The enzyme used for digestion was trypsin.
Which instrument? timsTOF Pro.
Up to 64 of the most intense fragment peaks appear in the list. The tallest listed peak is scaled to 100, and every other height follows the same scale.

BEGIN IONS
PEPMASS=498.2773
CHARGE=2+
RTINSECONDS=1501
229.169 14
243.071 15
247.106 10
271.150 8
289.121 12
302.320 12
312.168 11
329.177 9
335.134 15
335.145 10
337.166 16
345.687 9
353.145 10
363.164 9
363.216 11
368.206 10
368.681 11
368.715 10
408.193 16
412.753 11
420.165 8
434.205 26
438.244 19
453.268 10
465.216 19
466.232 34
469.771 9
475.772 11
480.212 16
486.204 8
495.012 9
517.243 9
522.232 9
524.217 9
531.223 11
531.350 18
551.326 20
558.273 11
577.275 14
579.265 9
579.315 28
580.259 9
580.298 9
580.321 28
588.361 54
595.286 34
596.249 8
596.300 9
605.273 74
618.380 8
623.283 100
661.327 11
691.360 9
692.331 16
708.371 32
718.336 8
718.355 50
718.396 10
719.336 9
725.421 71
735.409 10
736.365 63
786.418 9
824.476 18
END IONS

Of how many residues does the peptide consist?
A total of 10 residues.

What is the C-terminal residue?
Lysine, written K.

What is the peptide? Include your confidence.
GNVHGGTILK
Estimated confidence: very strong, 99%

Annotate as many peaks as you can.
y5 531.350, y6 588.361, y7 725.421, y7^2 363.216, y8 824.476, y8^2 412.753, y9^2 469.771, b4 408.193, b5 465.216, b6 522.232, b7 623.283, b8 736.365, b8^2 368.681, b7-H2O 605.273, b8-H2O 718.355, b8-NH3 719.336, a7 595.286, a8 708.371, GGTI internal 329.177

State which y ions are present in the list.
y5, y6, y7, y8 and y9.